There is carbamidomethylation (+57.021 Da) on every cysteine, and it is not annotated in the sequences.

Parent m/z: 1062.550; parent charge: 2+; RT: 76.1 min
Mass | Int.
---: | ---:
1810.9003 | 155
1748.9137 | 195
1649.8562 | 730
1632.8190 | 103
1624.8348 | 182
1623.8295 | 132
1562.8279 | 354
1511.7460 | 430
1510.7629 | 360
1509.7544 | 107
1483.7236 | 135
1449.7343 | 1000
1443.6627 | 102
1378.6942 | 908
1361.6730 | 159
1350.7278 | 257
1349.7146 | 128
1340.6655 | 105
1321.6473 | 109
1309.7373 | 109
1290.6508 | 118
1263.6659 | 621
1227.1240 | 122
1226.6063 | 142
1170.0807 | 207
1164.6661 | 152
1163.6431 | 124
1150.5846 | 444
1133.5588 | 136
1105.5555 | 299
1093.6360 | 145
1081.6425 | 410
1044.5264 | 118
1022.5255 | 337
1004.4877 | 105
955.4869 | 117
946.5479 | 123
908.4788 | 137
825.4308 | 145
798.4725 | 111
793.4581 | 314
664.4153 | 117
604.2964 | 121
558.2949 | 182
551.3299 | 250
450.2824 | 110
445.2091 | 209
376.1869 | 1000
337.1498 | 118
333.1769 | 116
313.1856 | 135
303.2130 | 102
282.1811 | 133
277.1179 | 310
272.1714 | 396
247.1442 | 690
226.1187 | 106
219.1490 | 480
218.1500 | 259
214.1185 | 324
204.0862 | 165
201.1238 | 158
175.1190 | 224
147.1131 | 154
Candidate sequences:
#1 VFEVSLADLQNDEITFRK	confident, 99%
Backbone bonds with an ion: 16 of 17
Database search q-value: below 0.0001
Precursor neutral mass: 2123.085 Da
Peak identities:
  147.11 y1
  303.21 y2
  450.28 y3
  551.33 y4
  664.42 y5
  793.46 y6
  908.48 y7
  1022.53 y8
  1150.58 y9
  1263.67 y10
  1378.69 y11
  1449.73 y12
  1562.83 y13
  1649.86 y14
  825.43 y14++
  1748.91 y15
  247.14 b2
  376.19 b3
  1133.56 y9-NH3
  1361.67 y11-NH3
  1632.82 y14-NH3
  1443.66 b13-NH3
  219.15 a2
  201.12 internal SL
  277.12 internal FE

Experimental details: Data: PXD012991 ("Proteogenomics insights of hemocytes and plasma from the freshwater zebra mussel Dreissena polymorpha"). organism=Dreissena polymorpha. The sample was digested using trypsin. The instrument was Q Exactive.